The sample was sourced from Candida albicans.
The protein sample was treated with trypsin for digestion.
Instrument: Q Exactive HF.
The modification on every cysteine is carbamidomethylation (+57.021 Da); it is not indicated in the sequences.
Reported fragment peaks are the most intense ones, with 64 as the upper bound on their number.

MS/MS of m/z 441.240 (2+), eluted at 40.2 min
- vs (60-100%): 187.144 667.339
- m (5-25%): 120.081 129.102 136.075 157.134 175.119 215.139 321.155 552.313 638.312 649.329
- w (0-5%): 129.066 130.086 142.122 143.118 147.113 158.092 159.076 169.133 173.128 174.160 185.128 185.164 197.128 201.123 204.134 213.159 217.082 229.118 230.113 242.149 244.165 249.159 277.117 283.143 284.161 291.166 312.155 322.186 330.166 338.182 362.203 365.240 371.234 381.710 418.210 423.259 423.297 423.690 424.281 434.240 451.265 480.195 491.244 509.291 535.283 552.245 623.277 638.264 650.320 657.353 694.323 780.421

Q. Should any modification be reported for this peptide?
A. No.

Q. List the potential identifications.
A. TIDTIYR (99%)

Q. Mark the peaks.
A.
y5	667.339
a2	187.144
y4	552.313
b2	215.139
y2-17	321.155
y1	175.119
y5-18	649.329
Y immonium	136.075
y3	451.265
b2-18	197.128
y6	780.421
b3	330.166
y2	338.182
b3-18	312.155
y1-17	158.092
DT internal	217.082
ID-28 internal	201.123
y6-18^2	381.710
y4-17	535.283
y3-17	434.240
ID internal	229.118

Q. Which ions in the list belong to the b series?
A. b2 and b3.